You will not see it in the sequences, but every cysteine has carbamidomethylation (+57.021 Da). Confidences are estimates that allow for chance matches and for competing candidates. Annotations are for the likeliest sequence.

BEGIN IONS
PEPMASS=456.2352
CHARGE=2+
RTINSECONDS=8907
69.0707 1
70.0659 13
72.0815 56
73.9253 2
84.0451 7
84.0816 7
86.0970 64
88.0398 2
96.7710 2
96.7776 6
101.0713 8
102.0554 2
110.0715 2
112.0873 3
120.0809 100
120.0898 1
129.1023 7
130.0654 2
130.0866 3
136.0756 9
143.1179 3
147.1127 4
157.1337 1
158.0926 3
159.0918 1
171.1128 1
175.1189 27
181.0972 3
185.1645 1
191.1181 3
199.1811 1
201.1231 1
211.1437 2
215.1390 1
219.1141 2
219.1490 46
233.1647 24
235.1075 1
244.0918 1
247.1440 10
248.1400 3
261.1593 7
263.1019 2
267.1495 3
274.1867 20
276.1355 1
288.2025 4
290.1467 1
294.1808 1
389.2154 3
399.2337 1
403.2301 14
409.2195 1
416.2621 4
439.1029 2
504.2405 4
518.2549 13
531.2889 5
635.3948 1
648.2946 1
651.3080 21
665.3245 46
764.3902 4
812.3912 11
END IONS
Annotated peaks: 175.1189 (y1 +R) | 274.1867 (y2 +V) | 389.2154 (y3 +D) | 504.2405 (y4 +D) | 651.3080 (y5 +F) | 764.3902 (y6 +L) | 261.1593 (b2 +FL) | 158.0926 (y1-NH3) | 233.1647 (a2) | 235.1075 (FD-CO internal) | 263.1019 (FD internal) | 72.0815 (imm(V)) | 86.0970 (imm(L/I)) | 88.0398 (imm(D)) | 112.0873 (imm(R-NH3)) | 120.0809 (imm(F))
Rank 1: FLFDDVR (70%); or FIFDDVR (25%)
These differ only by I and L, which have the same mass.

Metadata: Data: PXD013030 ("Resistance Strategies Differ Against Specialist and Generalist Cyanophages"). Experimental condition: organism: Synechococcus; treatment: cyanophage infection. Peptides were produced with trypsin as the protease. Fragmentation by HCD; spectra measured on Q Exactive.